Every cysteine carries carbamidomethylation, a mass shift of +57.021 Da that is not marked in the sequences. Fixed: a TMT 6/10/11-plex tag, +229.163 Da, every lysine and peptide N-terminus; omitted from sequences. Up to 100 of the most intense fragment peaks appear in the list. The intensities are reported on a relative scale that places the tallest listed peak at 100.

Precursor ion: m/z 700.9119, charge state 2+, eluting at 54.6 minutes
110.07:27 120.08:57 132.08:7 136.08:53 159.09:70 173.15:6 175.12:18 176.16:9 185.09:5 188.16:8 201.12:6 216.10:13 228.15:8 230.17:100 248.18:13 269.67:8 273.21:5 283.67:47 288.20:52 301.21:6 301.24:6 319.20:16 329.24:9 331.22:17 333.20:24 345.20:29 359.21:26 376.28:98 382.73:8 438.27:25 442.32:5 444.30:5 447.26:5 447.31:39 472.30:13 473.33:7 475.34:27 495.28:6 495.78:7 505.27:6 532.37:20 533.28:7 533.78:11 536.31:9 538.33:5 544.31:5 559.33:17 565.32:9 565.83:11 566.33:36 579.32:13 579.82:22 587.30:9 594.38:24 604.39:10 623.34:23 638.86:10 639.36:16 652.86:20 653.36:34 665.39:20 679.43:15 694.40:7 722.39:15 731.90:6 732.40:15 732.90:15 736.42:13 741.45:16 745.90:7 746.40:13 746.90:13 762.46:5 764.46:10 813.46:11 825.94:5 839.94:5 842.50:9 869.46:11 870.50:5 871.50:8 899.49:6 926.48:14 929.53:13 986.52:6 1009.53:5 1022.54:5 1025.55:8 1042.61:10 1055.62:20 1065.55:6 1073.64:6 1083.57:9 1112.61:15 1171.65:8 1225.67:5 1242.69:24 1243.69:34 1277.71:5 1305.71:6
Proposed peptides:
  EISYFGVK 0.50
  ELSYFGVK 0.50
Mass alone cannot separate the I and L versions.
Observed mass: 1399.809 Da
Ions assigned, taking the likeliest candidate:
y1+ 376.28
y2+ 475.34
y3+ 532.37
y4+ 679.43
y5+ 842.50
y6+ 929.53
y7+ 1042.61
b1+ 359.21
b2+ 472.30
b3+ 559.33
b4+ 722.39
b5+ 869.46
b6+ 926.48
b7+ 1025.55
a1+ 331.22
a2+ 444.30
a4+ 694.40
imm. F 120.08
imm. Y 136.08
tag ion 230.17
Probable second peptide in the scan: AHQVVEDGYEFFAK (3+), giving b2+ 438.27, y2+ 447.31, b3+ 566.33, y3+ 594.38, b4+ 665.39, y4+ 741.45, b5+ 764.46, b8+ 1065.55

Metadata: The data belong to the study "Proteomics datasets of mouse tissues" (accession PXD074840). Sample from Mus musculus. Conditions of this sample: strain: C57BL/6N; sex: male and female mixed in TMT set. Cleaved with trypsin. Run on Orbitrap Exploris 240, fragmented with HCD.